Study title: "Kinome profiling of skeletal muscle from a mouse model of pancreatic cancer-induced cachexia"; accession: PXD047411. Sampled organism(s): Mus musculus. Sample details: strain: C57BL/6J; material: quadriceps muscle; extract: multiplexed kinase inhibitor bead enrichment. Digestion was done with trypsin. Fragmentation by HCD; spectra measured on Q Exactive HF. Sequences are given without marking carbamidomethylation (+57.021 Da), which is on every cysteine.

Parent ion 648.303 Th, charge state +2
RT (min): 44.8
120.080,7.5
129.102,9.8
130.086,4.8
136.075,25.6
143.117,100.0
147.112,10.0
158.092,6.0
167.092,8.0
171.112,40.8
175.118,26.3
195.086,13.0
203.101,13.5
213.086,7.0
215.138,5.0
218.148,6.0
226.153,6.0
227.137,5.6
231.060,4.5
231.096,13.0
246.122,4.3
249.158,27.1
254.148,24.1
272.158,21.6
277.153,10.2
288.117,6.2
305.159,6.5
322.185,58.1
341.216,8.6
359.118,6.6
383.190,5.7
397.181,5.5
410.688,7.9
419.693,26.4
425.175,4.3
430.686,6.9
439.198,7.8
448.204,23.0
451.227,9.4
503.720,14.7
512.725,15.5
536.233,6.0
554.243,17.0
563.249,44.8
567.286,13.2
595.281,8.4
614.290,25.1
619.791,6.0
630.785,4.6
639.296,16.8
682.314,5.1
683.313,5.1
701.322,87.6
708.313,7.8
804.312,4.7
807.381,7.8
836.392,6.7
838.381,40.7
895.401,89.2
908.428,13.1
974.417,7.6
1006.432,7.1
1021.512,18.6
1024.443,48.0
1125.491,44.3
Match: GLTEGHSYEFR, 0.99
Chemical formula: C57H82N16O19
Theoretical neutral mass: 1294.5942 Da
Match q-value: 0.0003
Precursor neutral mass: 1294.591 Da
Order not fixed by the main ion series: none
Fragment matches: 175.118 (y1), 322.185 (y2), 451.227 (y3), 614.290 (y4), 701.322 (y5), 838.381 (y6), 419.693 (y6 2+), 895.401 (y7), 448.204 (y7 2+), 1024.443 (y8), 512.725 (y8 2+), 1125.491 (y9), 563.249 (y9 2+), 619.791 (y10 2+), 171.112 (b2), 272.158 (b3), 595.281 (b6), 682.314 (b7), 974.417 (b9), 158.092 (y1-NH3), 305.159 (y2-NH3), 683.313 (y5-H2O), 410.688 (y6-H2O 2+), 439.198 (y7-H2O 2+), 1006.432 (y8-H2O), 503.720 (y8-H2O 2+), 554.243 (y9-H2O 2+), 254.148 (b3-H2O), 383.190 (b4-H2O), 143.117 (a2), 567.286 (a6), 639.296 (parent-H2O 2+), 167.092 (int GH-CO), 195.086 (int GH), 203.101 (int TE-CO), 213.086 (int TE-H2O), 215.138 (int LT), 231.096 (int TE), 288.117 (int TEG), 425.175 (int TEGH), 120.080 (imm(F)), 136.075 (imm(Y))